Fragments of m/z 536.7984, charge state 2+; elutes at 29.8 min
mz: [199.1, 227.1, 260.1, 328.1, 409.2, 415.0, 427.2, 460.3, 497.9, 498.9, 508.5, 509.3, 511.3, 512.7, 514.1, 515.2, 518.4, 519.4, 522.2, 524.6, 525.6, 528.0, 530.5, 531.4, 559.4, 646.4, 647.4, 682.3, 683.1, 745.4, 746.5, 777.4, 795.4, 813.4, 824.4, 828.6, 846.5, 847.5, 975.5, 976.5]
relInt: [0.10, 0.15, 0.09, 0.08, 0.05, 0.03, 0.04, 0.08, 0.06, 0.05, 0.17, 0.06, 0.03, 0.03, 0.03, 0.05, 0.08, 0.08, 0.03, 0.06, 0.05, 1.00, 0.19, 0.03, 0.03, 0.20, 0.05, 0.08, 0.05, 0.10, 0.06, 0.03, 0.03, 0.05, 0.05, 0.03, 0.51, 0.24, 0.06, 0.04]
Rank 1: PETVSVAELK, 0.99
Modifications: none; Precursor mass error: +1.0 ppm; Precursor neutral mass: 1071.582 Da; Termini: one end was not made by the enzyme; Order taken from the database: A7-E8, L9-K10
Explained peaks:
199.1	a2
227.1	b2
260.1	y2
328.1	b3
409.2	b4-18
427.2	b4
460.3	y4
514.1	b5
528.0	parent-18(2+)
559.4	y5
646.4	y6
647.4	y6 13C
745.4	y7
746.5	y7 13C
795.4	b8-18
813.4	b8
828.6	y8-18
846.5	y8
847.5	y8 13C
975.5	y9
976.5	y9 13C

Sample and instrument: Recorded for this sample: run type: standard; material: synthetic tryptic peptide pool. Spectra were acquired by CID fragmentation; the instrument was Orbitrap Fusion ETD. Fragment m/z values are accurate only to about 0.5. Origin: chemical peptide synthesis.